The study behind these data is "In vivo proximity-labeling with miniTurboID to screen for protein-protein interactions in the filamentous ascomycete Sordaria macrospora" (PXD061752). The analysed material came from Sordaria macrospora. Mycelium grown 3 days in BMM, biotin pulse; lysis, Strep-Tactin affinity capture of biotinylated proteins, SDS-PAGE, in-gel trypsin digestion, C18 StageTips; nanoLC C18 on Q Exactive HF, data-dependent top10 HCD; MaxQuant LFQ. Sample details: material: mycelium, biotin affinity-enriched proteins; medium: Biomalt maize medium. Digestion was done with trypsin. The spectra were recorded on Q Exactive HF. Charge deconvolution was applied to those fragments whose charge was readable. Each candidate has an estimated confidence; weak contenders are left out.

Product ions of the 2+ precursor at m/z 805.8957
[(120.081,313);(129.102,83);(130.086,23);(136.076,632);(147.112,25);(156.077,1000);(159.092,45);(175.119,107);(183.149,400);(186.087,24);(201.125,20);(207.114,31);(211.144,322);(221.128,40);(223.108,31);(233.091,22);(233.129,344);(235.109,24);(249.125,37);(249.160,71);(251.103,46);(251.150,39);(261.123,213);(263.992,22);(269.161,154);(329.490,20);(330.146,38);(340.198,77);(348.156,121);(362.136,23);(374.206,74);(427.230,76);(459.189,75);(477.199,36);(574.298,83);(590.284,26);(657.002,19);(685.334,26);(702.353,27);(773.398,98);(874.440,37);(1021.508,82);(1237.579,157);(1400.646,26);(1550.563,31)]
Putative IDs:
1. LPYSEFTAQFSALH, 0.99
Modifications: none
Precursor error: -0.5 ppm
Matched intensity: 89%
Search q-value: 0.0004
Protein: Biotin carboxylase (SMACR_09567, A0A8S8ZG96)
Location: 830-843
Organism: Sordaria macrospora
Precursor neutral mass: 1609.777 Da
Cleavage: one end was not made by the enzyme
Order not shown by the fragments: L1-P2, S4-E5
Fragment annotation: 120.08 [F immonium] | 136.08 [Y immonium] | 156.08 [y1] | 183.15 [a2] | 207.11 [FS-CO internal] | 211.14 [b2] | 221.13 [FT-CO internal] | 223.11 [YS-CO internal] | 233.09 [YS-H2O internal] | 233.13 [PY-CO internal] | 235.11 [FS internal] | 249.13 [FT internal] | 251.10 [YS internal] | 251.15 [y2-H2O] | 261.12 [PY internal] | 269.16 [y2] | 330.15 [PYS-H2O internal] | 340.20 [y3] | 348.16 [PYS internal] | 374.21 [b3] | 427.23 [y4] | 477.20 [PYSE internal] | 574.30 [y5] | 590.28 [b5] | 685.33 [y6-NH3] | 702.35 [y6] | 773.40 [y7] | 874.44 [y8] | 1021.51 [y9] | 1237.58 [y11] | 1400.65 [y12]